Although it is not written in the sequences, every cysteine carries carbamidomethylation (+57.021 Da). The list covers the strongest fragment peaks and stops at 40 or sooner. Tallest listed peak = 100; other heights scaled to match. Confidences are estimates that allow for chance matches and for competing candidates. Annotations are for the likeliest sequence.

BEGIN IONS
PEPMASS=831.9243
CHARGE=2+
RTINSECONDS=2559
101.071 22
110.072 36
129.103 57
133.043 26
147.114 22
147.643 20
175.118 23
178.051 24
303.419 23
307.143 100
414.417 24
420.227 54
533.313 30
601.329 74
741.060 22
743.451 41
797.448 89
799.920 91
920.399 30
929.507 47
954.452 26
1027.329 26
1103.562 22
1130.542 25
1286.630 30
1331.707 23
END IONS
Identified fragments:
y1-H2O	129.103
C(cam) immonium	133.043
y1	147.114
y2	307.143
y3	420.227
y4	533.313
y6	743.451
b8	920.399
y8	929.507
b10	1130.542
Sequence: KM(+15.99)TDEIGEPILLCK, probability 0.90
Chemical formula: C71H123N17O24S2 | Theoretical neutral mass: 1661.8368 Da | Precursor mass error: -1.7 ppm | Backbone bonds with an ion: 6 of 13 | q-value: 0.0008 | Stretches of unproven order: K1-I6, G7-E8, P9-I10

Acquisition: Proteolysis was carried out with trypsin. Instrument: Q Exactive (fragmentation by HCD).